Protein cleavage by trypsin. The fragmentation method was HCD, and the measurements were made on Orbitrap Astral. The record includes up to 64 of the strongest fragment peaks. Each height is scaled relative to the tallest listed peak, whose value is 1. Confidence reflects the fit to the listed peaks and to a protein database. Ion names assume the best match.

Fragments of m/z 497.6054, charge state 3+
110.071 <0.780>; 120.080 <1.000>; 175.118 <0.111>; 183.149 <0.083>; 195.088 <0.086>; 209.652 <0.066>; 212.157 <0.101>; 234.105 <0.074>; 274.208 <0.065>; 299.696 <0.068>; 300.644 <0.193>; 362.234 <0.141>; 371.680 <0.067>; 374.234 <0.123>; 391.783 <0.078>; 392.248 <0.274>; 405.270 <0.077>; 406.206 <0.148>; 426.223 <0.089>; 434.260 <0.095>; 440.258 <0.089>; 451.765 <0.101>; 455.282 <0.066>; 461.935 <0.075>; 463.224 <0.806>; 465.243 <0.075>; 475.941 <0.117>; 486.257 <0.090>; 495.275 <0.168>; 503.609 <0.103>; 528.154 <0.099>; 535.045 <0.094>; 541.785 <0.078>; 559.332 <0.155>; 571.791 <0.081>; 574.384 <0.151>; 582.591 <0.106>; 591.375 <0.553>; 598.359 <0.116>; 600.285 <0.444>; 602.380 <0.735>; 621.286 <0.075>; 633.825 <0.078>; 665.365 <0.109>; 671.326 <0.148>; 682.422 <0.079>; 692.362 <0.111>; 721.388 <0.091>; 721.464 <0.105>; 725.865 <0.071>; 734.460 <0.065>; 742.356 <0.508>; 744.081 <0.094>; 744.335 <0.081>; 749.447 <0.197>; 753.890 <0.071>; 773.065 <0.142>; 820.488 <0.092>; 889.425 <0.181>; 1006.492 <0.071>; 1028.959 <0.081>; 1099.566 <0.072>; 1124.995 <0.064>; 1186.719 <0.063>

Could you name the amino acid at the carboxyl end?
That is arginine (R).

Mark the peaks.
175.118 -> y1; 406.206 -> y4; 463.224 -> y5; 600.285 -> y6; 300.644 -> y6++; 671.326 -> y7; 742.356 -> y8; 371.680 -> y8++; 889.425 -> y9; 1099.566 -> y11; 392.248 -> b1; 602.380 -> b3; 749.447 -> b4; 820.488 -> b5; 574.384 -> a3; 195.088 -> int. HG; 110.071 -> H immonium; 120.080 -> F immonium

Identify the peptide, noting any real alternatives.
1. (tmtpro)-SPLFAAHGGSSR, 0.99